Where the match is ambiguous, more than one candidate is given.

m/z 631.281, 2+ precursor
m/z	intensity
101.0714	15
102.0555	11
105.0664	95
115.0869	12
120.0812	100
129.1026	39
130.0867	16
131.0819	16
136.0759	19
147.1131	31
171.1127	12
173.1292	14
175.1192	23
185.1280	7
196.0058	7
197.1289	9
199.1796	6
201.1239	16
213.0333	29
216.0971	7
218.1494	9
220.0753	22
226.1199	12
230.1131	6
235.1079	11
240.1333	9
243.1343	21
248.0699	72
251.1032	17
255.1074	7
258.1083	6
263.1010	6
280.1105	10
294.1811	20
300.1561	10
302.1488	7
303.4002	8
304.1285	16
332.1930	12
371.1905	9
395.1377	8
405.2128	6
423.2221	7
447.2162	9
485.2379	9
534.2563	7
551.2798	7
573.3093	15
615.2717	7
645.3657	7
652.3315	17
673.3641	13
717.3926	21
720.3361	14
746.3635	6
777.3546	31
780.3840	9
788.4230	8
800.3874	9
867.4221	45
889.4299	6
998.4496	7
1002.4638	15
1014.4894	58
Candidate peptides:
  SC[Carbamidomethyl]FSQTQEFK, probability 99%
Formula: C54H80N14O19S; Monoisotopic mass: 1260.5445 Da; Backbone bonds with an ion: 8 of 9; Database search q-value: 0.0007; Measured neutral mass: 1260.547 Da; Residues the ladder does not order: S1-C2
Peak annotations:
101.0714 imm. Q
102.0555 imm. E
120.0812 imm. F
129.1026 y1-H2O
130.0867 y1-NH3
147.1131 y1
220.0753 a2
248.0699 b2
294.1811 y2
395.1377 b3
405.2128 y3-H2O
423.2221 y3
534.2563 y4-NH3
551.2798 y4
652.3315 y5
780.3840 y6
867.4221 y7
1014.4894 y8

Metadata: The study's record names Homo sapiens and Mus musculus. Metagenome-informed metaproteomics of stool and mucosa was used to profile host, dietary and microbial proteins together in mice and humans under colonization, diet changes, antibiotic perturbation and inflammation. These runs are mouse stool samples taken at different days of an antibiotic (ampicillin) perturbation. Peptides were generated by digestion with trypsin. The fragmentation method was HCD.